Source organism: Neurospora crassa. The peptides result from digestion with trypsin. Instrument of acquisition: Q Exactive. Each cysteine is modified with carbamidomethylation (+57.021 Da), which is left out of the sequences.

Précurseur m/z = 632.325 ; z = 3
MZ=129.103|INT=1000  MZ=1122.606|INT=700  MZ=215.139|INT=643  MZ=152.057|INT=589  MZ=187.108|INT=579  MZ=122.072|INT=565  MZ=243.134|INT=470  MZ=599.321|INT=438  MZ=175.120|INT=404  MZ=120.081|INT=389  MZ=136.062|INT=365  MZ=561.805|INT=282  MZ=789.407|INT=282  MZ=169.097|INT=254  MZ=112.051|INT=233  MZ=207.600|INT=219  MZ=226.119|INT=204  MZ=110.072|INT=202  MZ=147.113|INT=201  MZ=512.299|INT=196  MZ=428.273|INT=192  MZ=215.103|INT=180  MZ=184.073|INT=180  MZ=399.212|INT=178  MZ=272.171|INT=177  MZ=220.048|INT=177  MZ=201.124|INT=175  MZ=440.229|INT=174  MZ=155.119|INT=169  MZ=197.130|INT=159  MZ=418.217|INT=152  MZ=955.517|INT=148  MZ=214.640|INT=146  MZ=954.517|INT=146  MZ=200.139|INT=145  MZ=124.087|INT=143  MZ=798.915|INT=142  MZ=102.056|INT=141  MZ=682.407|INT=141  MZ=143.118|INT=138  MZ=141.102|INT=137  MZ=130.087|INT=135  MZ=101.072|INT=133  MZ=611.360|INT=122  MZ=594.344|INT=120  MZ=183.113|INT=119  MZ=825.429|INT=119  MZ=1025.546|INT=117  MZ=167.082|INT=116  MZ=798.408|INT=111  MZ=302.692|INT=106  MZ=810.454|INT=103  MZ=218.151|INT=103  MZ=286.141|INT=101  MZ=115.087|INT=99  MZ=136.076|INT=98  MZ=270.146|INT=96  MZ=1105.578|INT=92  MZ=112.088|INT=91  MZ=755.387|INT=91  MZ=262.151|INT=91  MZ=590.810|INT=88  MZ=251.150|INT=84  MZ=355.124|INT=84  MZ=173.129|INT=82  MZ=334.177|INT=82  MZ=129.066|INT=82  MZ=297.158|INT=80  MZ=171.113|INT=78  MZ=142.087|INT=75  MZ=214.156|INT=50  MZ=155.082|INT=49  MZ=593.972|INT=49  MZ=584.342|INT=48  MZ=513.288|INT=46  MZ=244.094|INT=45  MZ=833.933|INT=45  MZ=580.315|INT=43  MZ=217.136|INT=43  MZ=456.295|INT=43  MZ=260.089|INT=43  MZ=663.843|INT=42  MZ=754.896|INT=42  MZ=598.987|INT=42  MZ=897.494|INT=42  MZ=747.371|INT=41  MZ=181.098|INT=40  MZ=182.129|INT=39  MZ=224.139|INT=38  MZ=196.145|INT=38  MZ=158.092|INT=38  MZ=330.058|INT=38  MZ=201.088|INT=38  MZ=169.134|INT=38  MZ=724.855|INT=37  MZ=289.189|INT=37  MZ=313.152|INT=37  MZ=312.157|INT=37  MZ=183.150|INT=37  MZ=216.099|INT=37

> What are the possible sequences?
IEAGDSSLPAGSQAVIHSR - very strong

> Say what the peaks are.
- 1122.61: y11
- 215.14: a2
- 243.13: b2
- 175.12: y1
- 561.81: y11++
- 226.12: internal-PAG
- 110.07: immonium H
- 512.30: y4
- 399.21: y3
- 955.52: y9 isotope
- 954.52: y9
- 102.06: immonium E
- 682.41: y6
- 101.07: immonium Q
- 611.36: y5
- 594.34: y5-NH3
- 1025.55: y10
- 810.45: y7
- 1105.58: y11-NH3
- 112.09: immonium R-NH3
- 262.15: y2
- 513.29: y10++
- 244.09: internal-AGD
- 260.09: internal-GDS
- 897.49: y8
- 158.09: y1-NH3
- 313.15: internal-PAGS
- 216.10: internal-AGS

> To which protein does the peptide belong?
Nascent polypeptide-associated complex subunit alpha (npc-1, Q7SI17), residues 32 to 50.

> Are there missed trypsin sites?
It has none.

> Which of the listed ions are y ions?
y1, y2, y3, y4, y5, y6, y7, y8, y9, y10 and y11.

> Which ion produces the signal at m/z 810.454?
At m/z 810.454: y7, corresponding to the last 7 residues (QAVIHSR), charge 1+.